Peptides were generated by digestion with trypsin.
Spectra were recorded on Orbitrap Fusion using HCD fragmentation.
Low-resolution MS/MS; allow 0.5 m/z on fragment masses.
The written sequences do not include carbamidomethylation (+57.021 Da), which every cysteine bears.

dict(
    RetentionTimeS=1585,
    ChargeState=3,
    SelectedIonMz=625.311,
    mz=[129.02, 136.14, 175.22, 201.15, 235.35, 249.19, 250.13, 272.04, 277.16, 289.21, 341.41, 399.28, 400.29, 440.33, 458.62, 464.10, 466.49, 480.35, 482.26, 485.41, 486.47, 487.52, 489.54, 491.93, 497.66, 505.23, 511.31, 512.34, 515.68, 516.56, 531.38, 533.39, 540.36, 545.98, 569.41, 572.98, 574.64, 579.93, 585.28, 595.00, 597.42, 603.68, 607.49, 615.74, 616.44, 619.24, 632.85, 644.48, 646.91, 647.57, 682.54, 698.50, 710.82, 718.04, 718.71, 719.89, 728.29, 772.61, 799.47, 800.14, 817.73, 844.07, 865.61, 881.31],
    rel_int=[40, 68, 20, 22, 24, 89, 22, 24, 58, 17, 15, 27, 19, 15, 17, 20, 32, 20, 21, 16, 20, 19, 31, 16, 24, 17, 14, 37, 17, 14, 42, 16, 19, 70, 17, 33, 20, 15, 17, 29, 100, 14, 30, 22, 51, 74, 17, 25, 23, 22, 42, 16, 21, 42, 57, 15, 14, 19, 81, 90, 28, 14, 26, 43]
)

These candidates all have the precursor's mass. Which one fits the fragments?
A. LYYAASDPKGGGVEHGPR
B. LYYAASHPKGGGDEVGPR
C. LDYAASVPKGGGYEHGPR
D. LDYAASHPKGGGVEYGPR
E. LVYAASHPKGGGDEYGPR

Result: A, LYYAASDPKGGGVEHGPR. Totals of matched b and y ions: 19 for A, 15 for B, 8 for C, 6 for D and 7 for E.

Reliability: 99%
Fragment matches: 136.14 (imm(Y)) | 175.22 (y1) | 249.19 (a2) | 272.04 (y2) | 277.16 (b2) | 440.33 (b3) | 466.49 (y4) | 497.66 (y10++) | 505.23 (b9++) | 511.31 (b4) | 545.98 (y11++) | 603.68 (y12++) | 646.91 (y13++) | 682.54 (y14++) | 718.04 (y15++) | 799.47 (y16++) | 865.61 (y9) | 881.31 (b8 or y17++)